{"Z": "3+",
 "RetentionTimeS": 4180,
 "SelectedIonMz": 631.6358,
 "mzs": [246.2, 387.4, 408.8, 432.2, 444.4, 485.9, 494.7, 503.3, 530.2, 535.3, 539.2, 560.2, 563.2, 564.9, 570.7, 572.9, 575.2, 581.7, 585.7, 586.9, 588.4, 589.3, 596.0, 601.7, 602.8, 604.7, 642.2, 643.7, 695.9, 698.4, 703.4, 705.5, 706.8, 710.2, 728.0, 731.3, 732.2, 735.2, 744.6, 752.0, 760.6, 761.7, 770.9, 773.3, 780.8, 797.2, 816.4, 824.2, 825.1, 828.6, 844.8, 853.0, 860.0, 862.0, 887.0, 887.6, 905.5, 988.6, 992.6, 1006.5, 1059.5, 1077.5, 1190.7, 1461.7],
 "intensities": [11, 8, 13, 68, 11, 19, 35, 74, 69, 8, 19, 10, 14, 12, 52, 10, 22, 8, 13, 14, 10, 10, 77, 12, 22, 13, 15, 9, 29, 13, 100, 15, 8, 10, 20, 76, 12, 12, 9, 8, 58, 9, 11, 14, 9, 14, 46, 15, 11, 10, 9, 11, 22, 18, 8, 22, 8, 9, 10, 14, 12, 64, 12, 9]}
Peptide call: AVC(+57.02)MLS(+27.99)NTTAIAEAWAR
Estimated probability: 0.65
Lower-ranked matches: AVC(+57.02)MLSNT(+27.99)TAIAEAWAR 0.20
Localization is not certain.
Labelled peaks for the first candidate: y2 246.2, y7^2 408.8, y3 432.2, y8^2 or b8-18^2 444.4, y9-18^2 485.9, y9^2 or b9-18^2 494.7, y4 503.3, b10-18^2 530.2, b10^2 539.2, b5 575.2, b11-18^2 586.9, b11^2 596.0, y11^2 602.8, b13^2 695.9, y6 703.4, b14^2 731.3, y7 816.4, y15-18^2 853.0, b16^2 860.0, y15^2 862.0, b8 905.5, y9 988.6, b9 1006.5, b10 1077.5, b11 1190.7, b14 1461.7

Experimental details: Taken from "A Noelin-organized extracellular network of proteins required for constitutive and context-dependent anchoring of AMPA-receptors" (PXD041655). Organisms in this study: Mus musculus and Rattus norvegicus. Sample details: method: Orbitrap Elite, nanoLC-MS/MS, CID top-10, positive; genotype: wild type; treatment: affinity purification with anti-GluA1-4 antibody mix. The protease here was trypsin. Fragmentation mode: CID. Low-resolution MS/MS; allow 0.5 m/z on fragment masses.